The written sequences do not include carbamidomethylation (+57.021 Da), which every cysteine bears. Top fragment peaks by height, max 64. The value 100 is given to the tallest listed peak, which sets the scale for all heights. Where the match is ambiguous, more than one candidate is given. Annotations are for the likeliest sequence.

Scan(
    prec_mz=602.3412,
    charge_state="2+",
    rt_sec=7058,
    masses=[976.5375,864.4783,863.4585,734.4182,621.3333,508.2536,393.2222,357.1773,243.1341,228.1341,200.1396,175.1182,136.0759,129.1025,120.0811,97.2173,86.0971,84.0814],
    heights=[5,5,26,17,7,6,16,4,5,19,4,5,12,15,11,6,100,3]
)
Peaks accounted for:
m/z 175.1182: y1+
m/z 393.2222: y3+
m/z 508.2536: y4+
m/z 621.3333: y5+
m/z 734.4182: y6+
m/z 863.4585: y7+
m/z 976.5375: y8+
m/z 228.1341: b3+
m/z 864.4783: b9-H2O+
m/z 200.1396: a3+
m/z 243.1341: int(LE)
m/z 86.0971: imm(L/I)
m/z 120.0811: imm(F)
Candidate sequences: {"GGILELLDAFR": "very strong, 99%"}
Mods: none | Calculated monoisotopic mass: 1202.6659 Da | Mass error: +1.6 ppm | Share of listed intensity explained: 85% | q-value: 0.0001 | Protein: Outer membrane efflux protein (MXAN_7436, Q1CVN2) | Protein positions: 403-413 | Taxon: Myxococcus xanthus | Residues whose order the peaks leave open: G1-I3, A9-F10

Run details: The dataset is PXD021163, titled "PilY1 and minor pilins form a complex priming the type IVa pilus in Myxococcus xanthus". organism=Myxococcus xanthus DK 1622. The study asks how PilY1 and four minor pilins contribute to type IVa pilus extension in Myxococcus xanthus. Label-free proteomics was used on whole-cell extracts of cells grown on CTT agar and on pull-downs of tagged PilY1.3 or PilW3 against tagged GFP controls, to find interaction partners within the pilus machine. Proteins were subjected to digestion with trypsin. Analysis was carried out on Q Exactive.